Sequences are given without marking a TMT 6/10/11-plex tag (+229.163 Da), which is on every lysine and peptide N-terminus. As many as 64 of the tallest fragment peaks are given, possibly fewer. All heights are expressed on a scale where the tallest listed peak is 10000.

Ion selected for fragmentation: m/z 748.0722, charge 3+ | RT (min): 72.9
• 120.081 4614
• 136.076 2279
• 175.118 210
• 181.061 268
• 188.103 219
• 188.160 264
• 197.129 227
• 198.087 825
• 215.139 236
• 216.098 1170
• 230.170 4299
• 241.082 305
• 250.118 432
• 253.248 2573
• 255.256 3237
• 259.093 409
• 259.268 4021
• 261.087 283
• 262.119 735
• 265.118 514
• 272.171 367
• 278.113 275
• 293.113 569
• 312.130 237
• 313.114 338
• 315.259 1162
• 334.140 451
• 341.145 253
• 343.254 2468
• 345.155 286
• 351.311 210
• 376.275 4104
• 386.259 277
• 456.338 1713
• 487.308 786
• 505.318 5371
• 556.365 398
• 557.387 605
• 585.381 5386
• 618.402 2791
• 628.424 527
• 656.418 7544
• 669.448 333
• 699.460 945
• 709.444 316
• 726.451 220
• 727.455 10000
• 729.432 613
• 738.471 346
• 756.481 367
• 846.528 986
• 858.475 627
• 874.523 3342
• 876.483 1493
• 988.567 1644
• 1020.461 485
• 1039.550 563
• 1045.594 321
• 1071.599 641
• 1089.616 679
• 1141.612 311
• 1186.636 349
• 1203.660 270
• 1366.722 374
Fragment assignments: 727.455 (b5), 656.418 (b4), 585.381 (b3), 505.318 (y2), 120.081 (immonium F), 230.170 (tag ion), 376.275 (y1), 874.523 (b6), 618.402 (y3), 343.254 (b1), 136.076 (immonium Y), 456.338 (b2), 988.567 (b7), 876.483 (y5), 216.098 (internal NT), 315.259 (a1), 846.528 (a6), 699.460 (a5), 198.087 (internal NT-H2O), 487.308 (y2-H2O), 262.119 (internal FN), 1089.616 (b8), 1071.599 (b8-H2O), 858.475 (y5-H2O), 729.432 (y4-H2O), 557.387 (a3), 293.113 (internal YE), 1039.550 (y6), 628.424 (a4), 265.118 (internal YE-CO), 250.118 (internal NY-CO), 259.093 (internal EE), 1366.722 (b10), 1186.636 (b9-NH3), 709.444 (b5-H2O), 241.082 (internal EE-H2O), 278.113 (internal NY), 1203.660 (b9), 188.103 (internal NT-CO)
Proposed sequence: ILEAAFNTNYEEIEK, probability 99%
Modifications: only the fixed ones
Bond coverage: 13 of 14
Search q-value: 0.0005
Measured neutral mass: 2241.195 Da
Order not shown by the fragments: none

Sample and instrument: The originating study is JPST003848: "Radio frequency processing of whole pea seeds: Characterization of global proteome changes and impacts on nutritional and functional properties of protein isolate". Biological source: Lathyrus oleraceus subsp. oleraceus. Recorded for this sample: material: seed protein isolate. The protease used was trypsin. The instrument in this experiment was Q Exactive.